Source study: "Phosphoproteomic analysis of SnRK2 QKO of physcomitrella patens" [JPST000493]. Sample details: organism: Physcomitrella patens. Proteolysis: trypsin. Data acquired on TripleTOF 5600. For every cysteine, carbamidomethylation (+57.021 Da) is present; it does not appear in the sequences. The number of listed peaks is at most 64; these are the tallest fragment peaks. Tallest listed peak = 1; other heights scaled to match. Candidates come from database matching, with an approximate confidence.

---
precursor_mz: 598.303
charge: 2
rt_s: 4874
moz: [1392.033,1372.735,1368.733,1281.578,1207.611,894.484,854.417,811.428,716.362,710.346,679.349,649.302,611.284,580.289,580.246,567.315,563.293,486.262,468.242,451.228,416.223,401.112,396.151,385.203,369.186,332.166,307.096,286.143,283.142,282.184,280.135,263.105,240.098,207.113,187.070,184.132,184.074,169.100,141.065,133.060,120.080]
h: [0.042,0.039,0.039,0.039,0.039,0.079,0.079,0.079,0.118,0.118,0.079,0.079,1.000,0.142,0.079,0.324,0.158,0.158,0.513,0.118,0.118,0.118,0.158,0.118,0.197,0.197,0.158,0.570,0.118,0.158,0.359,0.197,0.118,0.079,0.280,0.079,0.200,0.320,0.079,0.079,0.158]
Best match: DAVVTVPAYFN
Probability: 99%
Elemental formula: C56H82N12O17
Specificity: one end was not made by the enzyme
Residues whose order the peaks leave open: D1-A2, P7-F10
Identified fragments:
m/z 611.284: y5
m/z 286.143: b3
m/z 468.242: b5-H2O
m/z 567.315: b6-H2O
m/z 187.070: b2
m/z 263.105: y2-NH3
m/z 120.080: F immonium
m/z 486.262: b5
m/z 385.203: b4
m/z 710.346: y6
m/z 133.060: y1